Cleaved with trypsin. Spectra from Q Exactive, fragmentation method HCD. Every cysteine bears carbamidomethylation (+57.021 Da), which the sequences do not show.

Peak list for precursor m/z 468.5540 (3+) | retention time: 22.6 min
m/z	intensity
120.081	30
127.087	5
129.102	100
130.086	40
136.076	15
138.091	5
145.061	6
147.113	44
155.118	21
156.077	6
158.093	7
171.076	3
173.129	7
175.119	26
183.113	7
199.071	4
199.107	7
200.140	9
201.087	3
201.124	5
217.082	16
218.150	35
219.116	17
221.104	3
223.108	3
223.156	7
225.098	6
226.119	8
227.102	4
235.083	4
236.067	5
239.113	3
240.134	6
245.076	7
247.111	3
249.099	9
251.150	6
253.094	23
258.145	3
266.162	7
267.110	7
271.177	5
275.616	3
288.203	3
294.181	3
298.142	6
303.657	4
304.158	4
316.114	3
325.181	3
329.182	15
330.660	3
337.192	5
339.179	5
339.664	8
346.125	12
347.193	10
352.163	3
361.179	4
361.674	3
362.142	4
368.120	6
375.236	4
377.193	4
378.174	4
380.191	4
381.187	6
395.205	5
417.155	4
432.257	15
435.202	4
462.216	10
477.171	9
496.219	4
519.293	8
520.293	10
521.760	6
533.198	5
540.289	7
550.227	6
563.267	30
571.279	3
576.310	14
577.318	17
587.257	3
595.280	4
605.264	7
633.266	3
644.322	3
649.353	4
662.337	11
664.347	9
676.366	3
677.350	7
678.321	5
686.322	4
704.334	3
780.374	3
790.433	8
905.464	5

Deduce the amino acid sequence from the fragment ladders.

Precursor (3+) at m/z 468.5540: neutral mass 1402.640 Da.

y series, read from the C-terminus, beginning at water plus a proton (19.018):
y1 147.113: +128.095 = K
y2 218.150: +71.037 = A
y3 347.193: +129.043 = E
y4 462.216: +115.023 = D
y5 563.267: +101.051 = T
y6 662.337: +99.070 = V
y7 790.433: +128.096 = K
y8 905.464: +115.031 = D
Delta (MH+ - last y): 498.18 = a stretch of undetermined residues

From a start of one proton (1.007), the b ions read from the N-terminal end:
b2 247.111: +246.104 = maybe M(+15.99) + V; order not shown
b3 362.142: +115.031 = D

Across the two ladders, b 362.142 to the complement of y 905.464: 137.05 = H

What the steps support is {246.104}DHDKVTDEAK; they leave the rest open.

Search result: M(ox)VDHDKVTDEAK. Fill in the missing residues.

246.104: M(ox)V, 246.104 by calculation
Calculated mass 1402.640 Da; observed 1402.640 Da.

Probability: 99%
Ions assigned: 147.113 = y1+, 218.150 = y2+, 347.193 = y3+, 462.216 = y4+, 563.267 = y5+, 662.337 = y6+, 790.433 = y7+, 905.464 = y8+, 521.760 = y9++, 247.111 = b2+, 362.142 = b3+, 129.102 = y1-H2O+, 130.086 = y1-NH3+, 200.140 = y2-H2O+, 201.124 = y2-NH3+, 329.182 = y3-H2O+, 644.322 = y6-H2O+, 183.113 = b2-CH4SO+, 298.142 = b3-CH4SO+, 435.202 = b4-CH4SO+, 550.227 = b5-CH4SO+, 678.321 = b6-CH4SO+, 219.116 = a2+, 316.114 = int(DEA), 346.125 = int(TDE), 352.163 = int(VDH), 368.120 = int(DHD), 381.187 = int(HDK), 496.219 = int(DHDK)